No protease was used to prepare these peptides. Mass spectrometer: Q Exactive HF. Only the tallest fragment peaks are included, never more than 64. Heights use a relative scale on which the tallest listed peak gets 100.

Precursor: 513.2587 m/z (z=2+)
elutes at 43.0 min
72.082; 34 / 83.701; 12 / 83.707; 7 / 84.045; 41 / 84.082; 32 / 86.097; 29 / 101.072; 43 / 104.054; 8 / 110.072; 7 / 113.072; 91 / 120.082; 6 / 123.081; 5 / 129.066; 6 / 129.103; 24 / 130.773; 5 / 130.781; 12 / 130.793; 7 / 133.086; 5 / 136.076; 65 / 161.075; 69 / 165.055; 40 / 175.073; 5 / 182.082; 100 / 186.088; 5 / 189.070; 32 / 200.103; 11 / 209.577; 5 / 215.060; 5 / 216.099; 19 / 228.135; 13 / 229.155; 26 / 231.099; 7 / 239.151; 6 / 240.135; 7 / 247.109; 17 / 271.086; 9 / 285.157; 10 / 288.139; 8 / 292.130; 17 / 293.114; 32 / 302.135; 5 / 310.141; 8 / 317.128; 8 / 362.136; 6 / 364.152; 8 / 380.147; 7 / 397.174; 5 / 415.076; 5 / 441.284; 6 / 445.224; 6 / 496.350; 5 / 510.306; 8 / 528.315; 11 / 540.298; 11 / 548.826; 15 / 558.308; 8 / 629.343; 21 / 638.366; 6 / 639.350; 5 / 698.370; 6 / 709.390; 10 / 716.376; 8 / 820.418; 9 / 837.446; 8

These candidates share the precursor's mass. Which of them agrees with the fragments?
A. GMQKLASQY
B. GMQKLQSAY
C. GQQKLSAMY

Option A. How many b and y ions does each candidate match? 11 for A, 7 for B and 2 for C.

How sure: confident, 99%
Peak identities: {"imm(Q-NH3)": 84.05, "imm(K-NH3)": 84.08, "imm(L/I)": 86.10, "imm(Q)": 101.07, "imm(M)": 104.05, "imm(Y)": 136.08, "a2": 161.08, "y1": 182.08, "b2": 189.07, "internal SQ": 216.10, "y2-H2O": 292.13, "y2-NH3": 293.11, "y2": 310.14, "b3": 317.13, "y3-NH3": 380.15, "y3": 397.17, "internal QKLA": 441.28, "b4": 445.22, "b5-H2O": 540.30, "b5": 558.31, "b6": 629.34, "b7-H2O": 698.37, "y6": 709.39, "b7": 716.38, "y7-NH3": 820.42, "y7": 837.45}